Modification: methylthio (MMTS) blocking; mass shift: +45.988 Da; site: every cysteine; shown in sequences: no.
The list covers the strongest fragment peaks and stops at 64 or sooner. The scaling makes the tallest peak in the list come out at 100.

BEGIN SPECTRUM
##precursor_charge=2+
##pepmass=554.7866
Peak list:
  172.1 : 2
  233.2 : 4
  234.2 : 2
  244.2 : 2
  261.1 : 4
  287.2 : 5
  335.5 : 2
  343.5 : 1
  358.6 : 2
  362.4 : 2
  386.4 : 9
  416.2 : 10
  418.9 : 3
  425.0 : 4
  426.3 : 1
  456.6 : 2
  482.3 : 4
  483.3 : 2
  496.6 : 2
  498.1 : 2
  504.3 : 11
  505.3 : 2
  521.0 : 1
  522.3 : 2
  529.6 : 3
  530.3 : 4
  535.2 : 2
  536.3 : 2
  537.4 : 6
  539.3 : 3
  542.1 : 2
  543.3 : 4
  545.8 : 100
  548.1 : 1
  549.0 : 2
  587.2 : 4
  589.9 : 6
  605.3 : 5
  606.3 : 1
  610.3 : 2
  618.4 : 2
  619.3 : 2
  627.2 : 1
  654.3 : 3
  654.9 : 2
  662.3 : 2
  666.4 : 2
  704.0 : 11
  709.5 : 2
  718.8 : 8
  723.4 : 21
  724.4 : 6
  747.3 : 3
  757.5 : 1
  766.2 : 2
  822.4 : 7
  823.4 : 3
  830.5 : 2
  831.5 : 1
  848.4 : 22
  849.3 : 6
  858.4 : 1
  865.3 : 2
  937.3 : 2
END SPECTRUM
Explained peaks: [(482.3, "y4"), (723.4, "y7 +GIA"), (822.4, "y8 +V"), (287.2, "b3 +NGD"), (386.4, "b4 +V"), (536.3, "y5-NH3"), (539.3, "b6-NH3"), (545.8, "parent-H2O^2"), (724.4, "y7 13C"), (823.4, "y8 13C")]
Plausible peptides:
1) NGDVGIAFTSK (prob. 0.99)
PTMs: none
Monoisotopic mass: 1107.5560 Da
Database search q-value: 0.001
Species: Bemisia tabaci

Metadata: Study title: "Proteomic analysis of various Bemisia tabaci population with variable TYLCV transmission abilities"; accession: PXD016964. Taxonomy: Bemisia tabaci. Conditions of this sample: material: whole adult insects; medium: cotton seedlings. The proteins had been digested by trypsin. The mass spectrometer was LTQ Orbitrap Velos. Fragment tolerance: 0.5 m/z.